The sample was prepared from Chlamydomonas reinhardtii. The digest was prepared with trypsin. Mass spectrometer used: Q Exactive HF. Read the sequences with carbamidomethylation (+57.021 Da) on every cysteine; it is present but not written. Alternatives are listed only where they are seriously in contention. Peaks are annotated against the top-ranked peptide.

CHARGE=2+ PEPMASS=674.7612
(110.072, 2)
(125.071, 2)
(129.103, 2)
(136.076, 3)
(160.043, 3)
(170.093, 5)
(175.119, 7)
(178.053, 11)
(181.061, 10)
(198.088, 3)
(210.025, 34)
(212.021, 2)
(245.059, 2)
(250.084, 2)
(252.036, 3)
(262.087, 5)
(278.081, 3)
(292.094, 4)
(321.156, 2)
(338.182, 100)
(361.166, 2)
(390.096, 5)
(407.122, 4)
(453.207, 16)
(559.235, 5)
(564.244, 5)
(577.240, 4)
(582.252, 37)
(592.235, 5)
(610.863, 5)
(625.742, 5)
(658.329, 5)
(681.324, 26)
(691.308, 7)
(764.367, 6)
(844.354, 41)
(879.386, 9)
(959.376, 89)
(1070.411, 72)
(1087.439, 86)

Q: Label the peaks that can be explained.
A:
175.119,y1
338.182,y2
453.207,y3
582.252,y4
681.324,y5
844.354,y6
959.376,y7
1087.439,y8
262.087,b2
321.156,y2-NH3
564.244,y4-H2O
1070.411,y8-NH3
198.088,b2-CH4SO
245.059,b2-NH3
407.122,internal QDM[+31.9898]
136.076,imm Y

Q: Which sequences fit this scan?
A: NM[+15.9949]QDM[+31.9898]VEDYR - 90%

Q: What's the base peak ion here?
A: That peak, m/z 338.182, is y2: the last 2 residues (YR), charge 1+.

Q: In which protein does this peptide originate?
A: Keratin, type II cytoskeletal 1 (KRT1, P04264, Homo sapiens), residues 258 to 267.